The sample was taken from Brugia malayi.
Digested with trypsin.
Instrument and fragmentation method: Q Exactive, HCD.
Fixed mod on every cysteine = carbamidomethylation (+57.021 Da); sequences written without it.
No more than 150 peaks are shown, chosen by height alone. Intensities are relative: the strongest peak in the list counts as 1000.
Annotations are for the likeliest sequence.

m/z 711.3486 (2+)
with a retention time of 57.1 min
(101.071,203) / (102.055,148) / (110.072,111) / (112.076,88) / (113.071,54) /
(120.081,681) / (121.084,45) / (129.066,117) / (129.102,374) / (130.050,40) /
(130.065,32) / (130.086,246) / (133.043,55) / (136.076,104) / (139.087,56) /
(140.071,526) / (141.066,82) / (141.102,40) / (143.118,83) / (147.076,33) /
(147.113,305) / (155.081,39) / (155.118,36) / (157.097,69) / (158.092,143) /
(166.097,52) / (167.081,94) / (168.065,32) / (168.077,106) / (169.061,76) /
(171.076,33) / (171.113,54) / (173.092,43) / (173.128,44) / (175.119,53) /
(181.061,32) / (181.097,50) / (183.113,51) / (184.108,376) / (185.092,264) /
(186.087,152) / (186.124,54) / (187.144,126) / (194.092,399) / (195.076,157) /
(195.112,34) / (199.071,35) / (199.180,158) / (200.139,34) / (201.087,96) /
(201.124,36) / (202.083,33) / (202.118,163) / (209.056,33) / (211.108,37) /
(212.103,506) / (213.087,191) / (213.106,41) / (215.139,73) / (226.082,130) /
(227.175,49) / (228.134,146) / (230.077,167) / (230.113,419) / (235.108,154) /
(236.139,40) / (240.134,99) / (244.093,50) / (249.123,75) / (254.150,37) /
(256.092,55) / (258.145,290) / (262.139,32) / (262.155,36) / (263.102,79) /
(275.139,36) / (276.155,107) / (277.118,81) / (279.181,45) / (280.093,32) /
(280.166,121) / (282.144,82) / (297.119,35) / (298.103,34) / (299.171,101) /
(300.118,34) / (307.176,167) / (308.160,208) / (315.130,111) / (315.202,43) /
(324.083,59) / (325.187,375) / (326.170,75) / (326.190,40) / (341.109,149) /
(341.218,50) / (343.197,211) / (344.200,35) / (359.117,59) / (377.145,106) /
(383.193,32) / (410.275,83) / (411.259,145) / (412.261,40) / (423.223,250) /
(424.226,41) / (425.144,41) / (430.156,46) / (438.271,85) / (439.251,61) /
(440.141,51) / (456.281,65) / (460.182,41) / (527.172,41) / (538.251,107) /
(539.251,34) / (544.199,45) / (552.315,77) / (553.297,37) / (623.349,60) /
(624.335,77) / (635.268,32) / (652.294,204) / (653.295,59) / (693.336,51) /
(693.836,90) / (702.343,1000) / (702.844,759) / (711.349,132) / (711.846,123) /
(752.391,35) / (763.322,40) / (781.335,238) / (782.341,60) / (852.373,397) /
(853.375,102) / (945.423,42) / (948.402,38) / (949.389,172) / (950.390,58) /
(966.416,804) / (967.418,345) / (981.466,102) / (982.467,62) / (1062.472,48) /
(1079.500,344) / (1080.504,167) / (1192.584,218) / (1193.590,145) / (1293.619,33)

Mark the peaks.
147.113 [y1], 276.155 [y2], 423.223 [y3], 538.251 [y4], 652.294 [y5], 781.335 [y6], 852.373 [y7], 966.416 [y8], 1079.500 [y9], 1192.584 [y10], 230.113 [b2], 343.197 [b3], 456.281 [b4], 129.102 [y1-18], 130.086 [y1-17], 258.145 [y2-18], 635.268 [y5-17], 763.322 [y6-18], 948.402 [y8-18], 949.389 [y8-17], 1062.472 [y9-17], 212.103 [b2-18], 213.087 [b2-17], 325.187 [b3-18], 326.170 [b3-17], 438.271 [b4-18], 439.251 [b4-17], 552.315 [b5-18], 553.297 [b5-17], 623.349 [b6-18], 624.335 [b6-17], 752.391 [b7-18], 981.466 [b9-18], 101.071 [a1], 202.118 [a2], 315.202 [a3], 702.343 [precursor-18^2+], 711.349 [precursor^2+], 158.092 [int(NA-28)], 173.092 [int(AE-28)], 186.087 [int(NA)], 187.144 [int(TL-28)], 199.180 [int(LI-28)], 200.139 [int(IN-28)], 201.087 [int(AE)], 202.083 [int(ND-28)], 215.139 [int(TL)], 226.082 [int(EN-18)], 227.175 [int(LI)], 228.134 [int(IN)], 230.077 [int(ND)], 235.108 [int(DF-28)], 244.093 [int(EN)], 249.123 [int(FE-28)], 263.102 [int(DF)], 277.118 [int(FE)], 297.119 [int(NAE-18)], 299.171 [int(INA)], 315.130 [int(NAE)], 341.109 [int(END-18)], 341.218 [int(LIN)], 359.117 [int(END)], 377.145 [int(NDF)], 430.156 [int(AEND)], 102.055 [E immonium], 120.081 [F immonium], 121.084 [F immonium isotope], 213.106 [b2-18 isotope], 326.190 [b3-18 isotope], 344.200 [b3 isotope], 424.226 [y3 isotope], 539.251 [y4 isotope], 653.295 [y5 isotope], 702.844 [precursor-18^2+ isotope], 711.846 [precursor^2+ isotope], 782.341 [y6 isotope], 853.375 [y7 isotope], 950.390 [y8-17 isotope], 967.418 [y8 isotope], 982.467 [b9-18 isotope], 1080.504 [y9 isotope], 1193.590 [y10 isotope]

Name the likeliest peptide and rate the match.
QTLINAENDFEK - 0.99

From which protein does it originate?
Nuclear anchorage defective protein ANC-1, putative (Bm11366, A0A4E9FIL2), residues 2437 to 2448 (not unique: other genes encoding it, 1).